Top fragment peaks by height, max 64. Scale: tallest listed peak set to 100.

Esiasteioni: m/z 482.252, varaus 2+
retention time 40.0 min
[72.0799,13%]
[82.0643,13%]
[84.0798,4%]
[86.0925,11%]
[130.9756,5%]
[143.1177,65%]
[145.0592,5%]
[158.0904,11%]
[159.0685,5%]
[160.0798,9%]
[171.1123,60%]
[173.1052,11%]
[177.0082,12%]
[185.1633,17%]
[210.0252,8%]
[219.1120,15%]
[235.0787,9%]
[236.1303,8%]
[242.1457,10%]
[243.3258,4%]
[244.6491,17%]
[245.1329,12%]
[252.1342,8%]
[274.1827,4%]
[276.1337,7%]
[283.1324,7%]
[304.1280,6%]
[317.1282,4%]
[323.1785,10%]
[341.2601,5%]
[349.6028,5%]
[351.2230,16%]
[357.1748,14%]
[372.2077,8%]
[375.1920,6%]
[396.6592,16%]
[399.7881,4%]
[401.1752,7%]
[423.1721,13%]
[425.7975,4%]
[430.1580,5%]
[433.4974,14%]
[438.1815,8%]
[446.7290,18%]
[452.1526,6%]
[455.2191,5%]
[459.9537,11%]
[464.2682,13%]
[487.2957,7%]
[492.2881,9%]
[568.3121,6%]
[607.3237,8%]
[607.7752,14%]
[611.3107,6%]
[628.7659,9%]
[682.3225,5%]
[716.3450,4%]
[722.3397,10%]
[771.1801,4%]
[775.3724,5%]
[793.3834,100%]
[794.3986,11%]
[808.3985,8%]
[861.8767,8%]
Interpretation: AVADDVAFR
Probability correct: 0.90
Alternative assignments: n/a
Elemental formula: C42H66N12O14; Cleavages seen: 5 of 8; Source protein: Prephenate dehydratase (pheA2, I3R1P0); Residues: 19-27; Taxon: Haloferax mediterranei; Observed mass: 962.489 Da; Order not fixed by the main ion series: V6-R9
Fragment assignments: V immonium 72.08 | a2 143.12 | y1-NH3 158.09 | b2 171.11 | internal AF 219.11 | b3 242.15 | b4 357.17 | y8 2+ 446.73 | y4 492.29 | y5 607.32 | y6 722.34 | y7-H2O 775.37 | y7 793.38

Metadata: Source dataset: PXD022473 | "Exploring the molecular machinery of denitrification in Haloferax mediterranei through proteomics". Species of origin: Haloferax mediterranei ATCC 33500. Recorded for this sample: strain: R-4 (ATCC 33500); material: membrane fraction (detergent micelles); genotype: wild type; treatment: anaerobic with 50 mM nitrate (denitrifying); time: 6 days anaerobic incubation; medium: 20% salt water with 0.5% yeast extract; extract: Triton X-100 solubilised membrane proteins; method: reversed-phase peptide LC, positive ESI QTOF, Auto MS/MS. Proteolysis: trypsin. Note that fragmentation was by CID.